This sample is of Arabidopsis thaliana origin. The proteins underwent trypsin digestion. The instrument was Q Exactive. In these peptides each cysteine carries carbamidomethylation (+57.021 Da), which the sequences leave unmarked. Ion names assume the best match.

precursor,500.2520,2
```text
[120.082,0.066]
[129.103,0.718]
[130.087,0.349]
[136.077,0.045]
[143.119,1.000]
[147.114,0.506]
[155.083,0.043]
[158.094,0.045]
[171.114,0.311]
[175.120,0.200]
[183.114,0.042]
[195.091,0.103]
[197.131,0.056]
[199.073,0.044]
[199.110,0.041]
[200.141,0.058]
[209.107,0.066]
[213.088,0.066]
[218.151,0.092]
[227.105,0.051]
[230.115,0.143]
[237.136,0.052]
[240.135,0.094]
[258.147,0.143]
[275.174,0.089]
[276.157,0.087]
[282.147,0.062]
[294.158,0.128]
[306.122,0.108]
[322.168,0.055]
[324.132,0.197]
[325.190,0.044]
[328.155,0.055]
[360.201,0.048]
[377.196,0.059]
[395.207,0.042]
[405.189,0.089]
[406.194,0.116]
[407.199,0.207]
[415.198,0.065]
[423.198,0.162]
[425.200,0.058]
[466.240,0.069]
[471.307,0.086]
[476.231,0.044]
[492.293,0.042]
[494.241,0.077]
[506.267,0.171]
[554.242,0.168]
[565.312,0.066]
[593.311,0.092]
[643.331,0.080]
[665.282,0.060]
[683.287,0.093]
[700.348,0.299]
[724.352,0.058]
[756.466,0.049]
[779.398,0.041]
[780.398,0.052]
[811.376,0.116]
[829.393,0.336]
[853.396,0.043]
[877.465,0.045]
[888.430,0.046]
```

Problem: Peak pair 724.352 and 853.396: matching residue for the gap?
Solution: The residue matching the gap of 129.044 is glutamate (E), residue mass 129.043.

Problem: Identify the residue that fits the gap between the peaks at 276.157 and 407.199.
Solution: A difference of 131.042 is observed; it matches methionine (M), residue mass 131.040.

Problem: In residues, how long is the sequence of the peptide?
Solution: 9 residues.

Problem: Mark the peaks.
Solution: 147.114: y1, 276.157: y2, 407.199: y3, 506.267: y4, 643.331: y5, 322.168: y5(2+), 700.348: y6, 829.393: y7, 415.198: y7(2+), 171.114: b2, 494.241: b5, 593.311: b6, 724.352: b7, 853.396: b8, 129.103: y1-H2O, 130.087: y1-NH3, 258.147: y2-H2O, 811.376: y7-H2O, 406.194: y7-H2O(2+), 282.147: b3-H2O, 476.231: b5-H2O, 143.119: a2, 565.312: a6, 195.091: GH internal, 237.136: HV internal, 294.158: GHV internal, 306.122: EGH-H2O internal, 324.132: EGH internal, 425.200: GHVM internal

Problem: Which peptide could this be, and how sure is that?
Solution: GLEGHVMEK (very strong, 99%)

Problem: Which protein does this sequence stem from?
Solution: F10B6.35 (Q9LQT7), residues 492 to 500 (shared; other genes: 2).

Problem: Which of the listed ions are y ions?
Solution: y1, y2, y3, y4, y5, y6 and y7.

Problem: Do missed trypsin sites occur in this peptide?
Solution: Count: 0.